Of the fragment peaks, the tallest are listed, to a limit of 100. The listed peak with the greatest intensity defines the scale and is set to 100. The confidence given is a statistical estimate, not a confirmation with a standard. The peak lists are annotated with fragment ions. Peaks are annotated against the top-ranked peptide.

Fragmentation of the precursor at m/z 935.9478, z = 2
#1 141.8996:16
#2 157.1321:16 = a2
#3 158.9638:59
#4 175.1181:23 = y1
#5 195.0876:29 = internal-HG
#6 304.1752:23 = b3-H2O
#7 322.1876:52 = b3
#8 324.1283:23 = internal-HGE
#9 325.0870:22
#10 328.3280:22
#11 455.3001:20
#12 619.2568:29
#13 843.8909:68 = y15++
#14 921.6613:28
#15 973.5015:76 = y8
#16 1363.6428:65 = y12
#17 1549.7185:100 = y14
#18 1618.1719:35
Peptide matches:
* ALHGESSTDEQGQKVER: 90%
PTMs: none | Precursor error: -0.3 ppm | Explained intensity: 67% | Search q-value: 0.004 | Organism: Madurella mycetomatis | Measured neutral mass: 1869.881 Da | Termini: one end was not made by the enzyme

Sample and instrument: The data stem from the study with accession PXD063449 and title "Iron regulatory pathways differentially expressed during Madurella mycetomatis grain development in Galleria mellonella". The sample is from Madurella mycetomatis. Recorded for this sample: strain: MM55; material: mycelia; treatment: iron limitation; time: 7 days; medium: iron-deplete yeast nitrogen base with glucose and glutamine, pH 6.5; extract: SDS lysate, FASP tryptic digest. Peptides were produced with trypsin as the protease. Fragment spectra were generated by HCD and measured on Q Exactive.